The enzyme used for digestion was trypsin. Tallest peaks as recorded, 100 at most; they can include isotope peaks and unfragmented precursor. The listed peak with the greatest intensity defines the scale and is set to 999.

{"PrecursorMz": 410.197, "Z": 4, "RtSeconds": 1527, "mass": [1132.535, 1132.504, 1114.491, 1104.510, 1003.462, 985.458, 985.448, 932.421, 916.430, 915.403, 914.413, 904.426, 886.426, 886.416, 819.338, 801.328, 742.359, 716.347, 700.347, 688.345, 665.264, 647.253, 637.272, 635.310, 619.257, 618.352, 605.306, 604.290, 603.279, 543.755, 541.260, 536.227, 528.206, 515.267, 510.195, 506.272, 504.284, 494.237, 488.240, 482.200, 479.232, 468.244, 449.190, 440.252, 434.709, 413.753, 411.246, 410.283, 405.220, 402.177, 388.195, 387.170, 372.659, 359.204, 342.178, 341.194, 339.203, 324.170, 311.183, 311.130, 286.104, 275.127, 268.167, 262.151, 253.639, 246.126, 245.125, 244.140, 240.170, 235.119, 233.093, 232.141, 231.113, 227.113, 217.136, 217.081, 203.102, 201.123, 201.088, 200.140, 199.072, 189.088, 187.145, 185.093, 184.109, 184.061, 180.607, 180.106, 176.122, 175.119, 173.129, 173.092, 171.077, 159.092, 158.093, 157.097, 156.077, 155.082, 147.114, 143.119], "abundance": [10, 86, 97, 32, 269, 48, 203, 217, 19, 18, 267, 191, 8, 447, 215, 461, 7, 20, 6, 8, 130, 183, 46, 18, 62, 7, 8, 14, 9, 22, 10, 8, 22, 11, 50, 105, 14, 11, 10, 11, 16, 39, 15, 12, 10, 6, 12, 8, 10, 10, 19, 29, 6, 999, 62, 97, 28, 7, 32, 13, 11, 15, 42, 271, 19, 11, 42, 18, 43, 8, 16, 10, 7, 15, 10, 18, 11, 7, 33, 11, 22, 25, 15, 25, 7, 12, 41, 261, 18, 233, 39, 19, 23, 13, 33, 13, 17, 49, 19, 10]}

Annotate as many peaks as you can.
  175.119 y1 +R
  262.151 y2 +S
  359.204 y3 +P
  180.106 y3++
  506.272 y4 +F
  253.639 y4++
  635.310 y5 +E
  217.081 b2 +ES
  528.206 b5 +SSH
  665.264 b6 +H
  819.338 b8 +PG
  932.421 b9 +I
  1003.462 b10 +A
  1132.504 b11 +E
  158.093 y1-NH3
  244.140 y2-H2O
  245.125 y2-NH3
  341.194 y3-H2O
  342.178 y3-NH3
  688.345 y6-H2O
  199.072 b2-H2O
  286.104 b3-H2O
  510.195 b5-H2O
  647.253 b6-H2O
  372.659 b7-H2O++
  801.328 b8-H2O
  914.413 b9-H2O
  985.448 b10-H2O
  1114.491 b11-H2O
  189.088 a2
  637.272 a6
  904.426 a9
  1104.510 a11
  155.082 int. PG
  157.097 int. PS-CO
  173.092 int. AE-CO
  185.093 int. PS
  201.088 int. AE
  235.119 int. HP
  268.167 int. PGI
  275.127 int. HH
  339.203 int. PGIA
  449.190 int. SSHH
  468.244 int. PGIAE
  176.122 y1 13C
  180.607 y3++ 13C
  246.126 y2-NH3 13C

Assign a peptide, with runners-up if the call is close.
ESSSHHPGIAEFPSR
Match probability: 99%

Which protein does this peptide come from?
Fibrinogen alpha chain (FGA, P02671), residues 559 to 573.

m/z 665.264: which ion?
The signal at m/z 665.264 corresponds to b6, namely the first 6 residues (ESSSHH), charge 1+.